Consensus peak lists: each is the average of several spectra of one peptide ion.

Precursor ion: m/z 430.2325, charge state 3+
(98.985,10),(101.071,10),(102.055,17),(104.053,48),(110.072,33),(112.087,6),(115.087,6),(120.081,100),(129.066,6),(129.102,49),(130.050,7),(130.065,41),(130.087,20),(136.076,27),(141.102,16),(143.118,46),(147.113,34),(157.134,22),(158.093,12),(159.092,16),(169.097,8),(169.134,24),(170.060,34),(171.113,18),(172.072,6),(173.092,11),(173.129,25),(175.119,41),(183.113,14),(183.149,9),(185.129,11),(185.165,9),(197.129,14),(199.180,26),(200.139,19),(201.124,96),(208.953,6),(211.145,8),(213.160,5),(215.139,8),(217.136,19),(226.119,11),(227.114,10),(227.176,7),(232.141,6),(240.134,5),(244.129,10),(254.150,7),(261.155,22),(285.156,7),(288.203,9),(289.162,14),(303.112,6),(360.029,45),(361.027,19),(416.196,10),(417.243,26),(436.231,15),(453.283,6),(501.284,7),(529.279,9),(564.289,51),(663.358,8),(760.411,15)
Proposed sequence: IIGGGMPVGAFGGR
Chance of being right: 0.99
Cleavages seen: 8 of 13; Source protein: Glutamate-1-semialdehyde 2,1-aminomutase (hemL, P23893); Residues: 266-279; Organism: Escherichia coli
Annotation:
  104.053 immonium M
  112.087 immonium R-NH3
  120.081 immonium F
  158.093 y1-NH3
  172.072 int. GGG
  175.119 y1
  199.180 a2
  227.176 b2
  232.141 y2
  254.150 int. PVG
  285.156 int. IGGG
  289.162 y3
  303.112 int. GGGM
  436.231 y4
  501.284 a6
  529.279 b6
  564.289 y6
  663.358 y7
  760.411 y8

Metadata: The sample originates from Escherichia coli. Fragment ions were generated by HCD.